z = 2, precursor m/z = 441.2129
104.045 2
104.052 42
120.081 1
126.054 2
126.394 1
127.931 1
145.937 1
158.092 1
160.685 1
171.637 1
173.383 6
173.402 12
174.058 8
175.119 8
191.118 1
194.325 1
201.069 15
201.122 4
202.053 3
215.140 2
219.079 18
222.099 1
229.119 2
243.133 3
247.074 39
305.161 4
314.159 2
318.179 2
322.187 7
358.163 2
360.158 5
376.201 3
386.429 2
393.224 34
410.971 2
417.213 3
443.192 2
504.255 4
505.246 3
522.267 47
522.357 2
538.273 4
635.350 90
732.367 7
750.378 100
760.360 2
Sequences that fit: {"MDLEAFR": "confident, 99%"}
Modifications: none | Molecular formula: C38H60N10O12S | Calculated mass: 880.4113 Da | Precursor error: -0.0 ppm | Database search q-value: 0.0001 | Protein match: Ubiquinone/menaquinone biosynthesis C-methyltransferase UbiE (ubiE2, A0A0D8FUA6) | Species: Ferrimicrobium acidiphilum | Observed mass: 880.411 Da
Peaks accounted for:
M immonium: 104.052
F immonium: 120.081
y1-NH3: 158.092
y1: 175.119
int DL-CO: 201.122
int LE-CO: 215.140
a2: 219.079
int DL: 229.119
int LE: 243.133
b2: 247.074
y2-NH3: 305.161
y5++: 318.179
y2: 322.187
int DLE: 358.163
b3: 360.158
y3-NH3: 376.201
y3: 393.224
y4-H2O: 504.255
y4-NH3: 505.246
y4: 522.267
y5: 635.350
y6-H2O: 732.367
y6: 750.378

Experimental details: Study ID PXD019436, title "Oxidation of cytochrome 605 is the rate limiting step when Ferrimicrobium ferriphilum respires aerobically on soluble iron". Material from Ferrimicrobium acidiphilum DSM 19497 was analysed. Recorded for this sample: run type: fraction series; strain: DSM 19497; material: cells; fraction: basic reverse phase fraction 08. Digestion of the proteins employed trypsin. For these measurements the instrument was Orbitrap Fusion and fragmentation was done by HCD.